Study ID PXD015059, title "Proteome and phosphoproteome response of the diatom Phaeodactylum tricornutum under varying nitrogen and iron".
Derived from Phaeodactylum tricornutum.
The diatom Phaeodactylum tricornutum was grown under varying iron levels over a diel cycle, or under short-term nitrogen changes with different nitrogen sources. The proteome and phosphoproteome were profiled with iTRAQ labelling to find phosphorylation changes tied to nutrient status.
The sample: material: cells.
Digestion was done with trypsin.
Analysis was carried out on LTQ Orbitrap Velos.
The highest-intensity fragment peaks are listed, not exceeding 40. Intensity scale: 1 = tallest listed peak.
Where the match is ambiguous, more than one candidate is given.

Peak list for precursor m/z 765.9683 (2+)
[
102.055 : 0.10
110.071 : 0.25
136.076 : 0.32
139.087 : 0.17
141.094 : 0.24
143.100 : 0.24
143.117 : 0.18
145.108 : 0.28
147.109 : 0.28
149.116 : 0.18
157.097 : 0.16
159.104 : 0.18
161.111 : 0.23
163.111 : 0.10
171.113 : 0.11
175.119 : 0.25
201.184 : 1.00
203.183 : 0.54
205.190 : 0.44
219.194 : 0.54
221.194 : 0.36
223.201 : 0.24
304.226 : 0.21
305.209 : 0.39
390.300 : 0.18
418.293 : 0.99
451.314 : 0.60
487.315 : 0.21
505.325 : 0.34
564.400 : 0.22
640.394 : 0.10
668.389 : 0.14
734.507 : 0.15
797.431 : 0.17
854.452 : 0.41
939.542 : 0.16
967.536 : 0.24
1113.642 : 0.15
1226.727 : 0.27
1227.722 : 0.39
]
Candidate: [+304.2054]-LSYEGLLK[+304.2054]
Assignment confidence: secure
Next best: none close
Modified residues: an iTRAQ 8-plex tag on the N-terminus and an iTRAQ 8-plex tag on K8; Molecular formula: C57[13C]14H119N15[15N]2O19; Precursor mass error: -3.8 ppm; Backbone bonds with an ion: 7 of 7
Assigned peaks:
[
102.055 : 0.10 imm E
110.071 : 0.25 unknown
136.076 : 0.32 imm Y
139.087 : 0.17 unknown
141.094 : 0.24 unknown
143.100 : 0.24 unknown
143.117 : 0.18 unknown
145.108 : 0.28 unknown
147.109 : 0.28 unknown
149.116 : 0.18 unknown
157.097 : 0.16 unknown
159.104 : 0.18 unknown
161.111 : 0.23 unknown
163.111 : 0.10 unknown
171.113 : 0.11 unknown
175.119 : 0.25 unknown
201.184 : 1.00 unknown
203.183 : 0.54 unknown
205.190 : 0.44 unknown
219.194 : 0.54 unknown
221.194 : 0.36 unknown
223.201 : 0.24 unknown
304.226 : 0.21 unknown
305.209 : 0.39 tag ion
390.300 : 0.18 a1
418.293 : 0.99 b1
451.314 : 0.60 y1
487.315 : 0.21 b2-H2O
505.325 : 0.34 b2
564.400 : 0.22 y2
640.394 : 0.10 a3
668.389 : 0.14 b3
734.507 : 0.15 y4
797.431 : 0.17 b4
854.452 : 0.41 b5
939.542 : 0.16 a6
967.536 : 0.24 b6
1113.642 : 0.15 y7
1226.727 : 0.27 unknown
1227.722 : 0.39 unknown
]